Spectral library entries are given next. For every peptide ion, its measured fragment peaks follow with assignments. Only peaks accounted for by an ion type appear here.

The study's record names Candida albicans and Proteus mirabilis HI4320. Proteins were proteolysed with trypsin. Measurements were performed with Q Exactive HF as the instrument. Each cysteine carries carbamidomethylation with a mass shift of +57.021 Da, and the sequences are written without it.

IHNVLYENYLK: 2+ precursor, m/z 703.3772
129.102	390	y(1)-18
130.086	338	y(1)-17
136.076	999	Imm-Y
147.113	373	y(1)
223.155	240	a(2)
251.150	936	b(2)
260.196	159	y(2)
351.176	179	internal-HNV
365.193	334	b(3)
407.154	145	internal-YEN
423.255	129	y(3)
464.260	145	b(4)
1155.608	177	y(9)
Probability correct: 0.99

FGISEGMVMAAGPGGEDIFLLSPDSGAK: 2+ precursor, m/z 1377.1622
120.081	150	Imm-F
147.112	96	y(1)
213.086	92	internal-PD
274.103	230	internal-SEG
275.171	99	y(3)
288.136	86	internal-GMV
341.144	97	internal-PGGE
362.203	407	y(4)
405.142	82	internal-SEGM
456.171	182	internal-PGGED
477.229	105	y(5)
556.272	85	y(6)-18
573.266	101	b(6)-18
574.284	907	y(6)
643.305	86	y(7)-18
661.316	999	y(7)
704.306	105	b(7)-18
774.400	354	y(8)
887.488	255	y(9)
1034.554	250	y(10)
1147.635	126	y(11)
1262.664	79	y(12)
1602.802	174	y(16)
1659.825	149	y(17)
Probability correct: 0.99

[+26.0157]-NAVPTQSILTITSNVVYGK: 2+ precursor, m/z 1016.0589
129.102	104	y(1)-18
130.086	74	y(1)-17
136.076	282	Imm-Y
141.066	103	b(1)
147.112	99	y(1)
184.108	532	a(2)
204.134	69	y(2)
212.103	999	b(2)
283.177	154	a(3)
309.156	112	internal-PTQ-18
311.172	87	b(3)
327.165	107	internal-PTQ
367.198	106	y(3)
414.198	87	internal-PTQS
466.265	68	y(4)
509.274	95	b(5)
527.281	58	internal-PTQSI
867.451	76	y(8)
1081.580	59	y(10)
1720.934	59	y(16)
Probability correct: 0.85